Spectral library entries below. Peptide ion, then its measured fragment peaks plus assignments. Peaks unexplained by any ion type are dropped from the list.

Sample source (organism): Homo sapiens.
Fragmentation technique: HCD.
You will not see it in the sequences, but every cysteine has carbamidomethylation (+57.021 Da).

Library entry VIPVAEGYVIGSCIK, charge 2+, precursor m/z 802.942
(129.103 26) "y1-H2O"
(130.087 11) "y1-NH3"
(136.075 20) "immonium Y"
(147.113 14) "y1"
(169.133 68) "PV-CO internal"
(185.165 31) "a2"
(197.128 67) "PV internal"
(268.166 35) "PVA internal"
(397.206 26) "PVAE internal"
(564.283 40) "y5"
(617.297 13) "PVAEGY internal"
(677.362 56) "y6"
(696.864 100) "y13^2"
(776.429 31) "y7"
(996.512 45) "y9"
(1125.569 43) "y10"
(1196.596 71) "y11"
(1392.719 31) "y13"
P(correct): 0.99

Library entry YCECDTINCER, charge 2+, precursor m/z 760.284
(133.043 12) "immonium C(cam)"
(136.076 100) "immonium Y"
(175.119 23) "y1"
(215.139 4) "TI internal"
(262.086 7) "CE-CO internal"
(272.070 4) "CE-H2O internal"
(290.081 24) "CE internal"
(296.107 14) "a2"
(304.161 8) "y2"
(324.102 59) "b2"
(450.112 7) "CEC internal"
(453.144 14) "b3"
(464.195 18) "y3"
(578.234 62) "y4"
(678.749 8) "y10^2"
(691.319 27) "y5"
(792.366 41) "y6"
(907.395 35) "y7"
(1067.424 55) "y8"
(1196.467 80) "y9"
(1356.486 4) "y10"
P(correct): 0.99

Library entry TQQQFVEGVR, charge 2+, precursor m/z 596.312
(175.120 19) "y1"
(202.119 5) "a2"
(212.104 11) "b2-H2O"
(213.088 4) "b2-NH3"
(230.115 59) "b2"
(257.125 11) "QQ internal"
(331.211 28) "y3"
(341.147 5) "b3-NH3"
(358.175 10) "b3"
(460.254 32) "y4"
(472.755 23) "y8-H2O^2"
(486.235 7) "b4"
(536.783 9) "y9-H2O^2"
(559.325 32) "y5"
(706.394 50) "y6"
(817.432 9) "y7-NH3"
(834.453 53) "y7"
(945.490 23) "y8-NH3"
(962.513 100) "y8"
(1073.548 9) "y9-NH3"
P(correct): 0.99